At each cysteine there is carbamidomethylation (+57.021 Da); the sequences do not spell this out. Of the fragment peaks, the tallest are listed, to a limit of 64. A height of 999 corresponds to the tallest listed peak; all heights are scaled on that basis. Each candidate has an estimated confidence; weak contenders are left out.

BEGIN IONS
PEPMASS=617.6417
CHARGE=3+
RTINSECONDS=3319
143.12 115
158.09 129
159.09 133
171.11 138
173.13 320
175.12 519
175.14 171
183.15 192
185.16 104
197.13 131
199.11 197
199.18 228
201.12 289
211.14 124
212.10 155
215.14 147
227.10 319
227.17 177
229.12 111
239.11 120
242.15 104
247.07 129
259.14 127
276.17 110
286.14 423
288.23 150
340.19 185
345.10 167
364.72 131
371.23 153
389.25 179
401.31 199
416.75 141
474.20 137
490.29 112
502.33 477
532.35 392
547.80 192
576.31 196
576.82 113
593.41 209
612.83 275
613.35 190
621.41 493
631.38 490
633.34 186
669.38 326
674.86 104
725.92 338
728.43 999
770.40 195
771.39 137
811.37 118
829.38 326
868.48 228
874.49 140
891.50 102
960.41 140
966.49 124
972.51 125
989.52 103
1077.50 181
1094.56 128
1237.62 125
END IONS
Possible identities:
- SLFEHTGGMYPELITR (0.99)
Mods: none; Chemical formula: C83H127N21O25S; Monoisotopic mass: 1849.9033 Da; Share of listed intensity explained: 34%; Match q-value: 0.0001; Organism: Madurella mycetomatis; Observed mass: 1849.903 Da
Annotation:
175.12 y1
276.17 y2
389.25 y3
502.33 y4
631.38 y5
728.43 y6
364.72 y6++
891.50 y7
1237.62 y11
201.12 b2
829.38 b8
158.09 y1-NH3
259.14 y2-NH3
811.37 b8-H2O
173.13 a2
340.19 internal PEL

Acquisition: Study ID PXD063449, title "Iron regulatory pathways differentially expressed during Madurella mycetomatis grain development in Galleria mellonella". The biological material was derived from Madurella mycetomatis. Sample conditions: strain: MM55; material: mycelia; treatment: iron limitation; time: 7 days; medium: iron-deplete yeast nitrogen base with glucose and glutamine, pH 6.5; extract: SDS lysate, FASP tryptic digest. Protein cleavage by trypsin. Measured on Q Exactive (HCD).